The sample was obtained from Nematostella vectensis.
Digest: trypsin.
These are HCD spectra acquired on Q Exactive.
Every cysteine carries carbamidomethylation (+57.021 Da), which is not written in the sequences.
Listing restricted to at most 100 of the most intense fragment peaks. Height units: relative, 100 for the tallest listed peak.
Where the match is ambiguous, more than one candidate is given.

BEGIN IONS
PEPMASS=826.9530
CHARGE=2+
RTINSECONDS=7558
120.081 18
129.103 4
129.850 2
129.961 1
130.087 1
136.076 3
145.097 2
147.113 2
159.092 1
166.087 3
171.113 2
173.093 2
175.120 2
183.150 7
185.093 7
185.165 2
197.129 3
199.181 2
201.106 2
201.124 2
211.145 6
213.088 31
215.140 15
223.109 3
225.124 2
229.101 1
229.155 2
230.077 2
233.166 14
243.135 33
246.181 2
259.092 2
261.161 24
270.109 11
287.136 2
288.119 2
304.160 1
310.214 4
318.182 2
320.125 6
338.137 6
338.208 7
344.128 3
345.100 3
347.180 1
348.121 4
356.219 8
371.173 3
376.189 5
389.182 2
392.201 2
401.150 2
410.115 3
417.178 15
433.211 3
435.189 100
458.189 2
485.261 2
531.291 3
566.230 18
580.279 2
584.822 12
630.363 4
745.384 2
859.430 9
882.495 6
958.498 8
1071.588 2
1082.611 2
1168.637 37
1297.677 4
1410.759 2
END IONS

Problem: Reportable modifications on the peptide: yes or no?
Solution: Negative.

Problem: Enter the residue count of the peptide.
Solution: A total of 14 residues.

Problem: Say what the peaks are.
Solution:
175.120	y1
304.160	y2
531.291	y4
630.363	y5
745.384	y6
859.430	y7
958.498	y8
1071.588	y9
1168.637	y10
584.822	y10++
1297.677	y11
1410.759	y12
243.135	b2
356.219	b3
485.261	b4
287.136	y2-NH3
225.124	b2-H2O
338.208	b3-H2O
215.140	a2
310.214	PLV internal

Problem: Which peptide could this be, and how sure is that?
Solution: {"ELLEPLVNDVLNER": "high, 99%"}

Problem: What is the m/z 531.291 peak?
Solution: The peak at m/z 531.291 is y4: the last 4 residues (LNER), charge 1+.

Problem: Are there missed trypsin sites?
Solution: There are none.

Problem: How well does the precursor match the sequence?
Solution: Calculated m/z: 826.9463; error: +8.1 ppm.

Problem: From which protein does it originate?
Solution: Ras-GAP domain-containing protein (NEMVEDRAFT_v1g218988, A7SXE3), residues 158 to 171.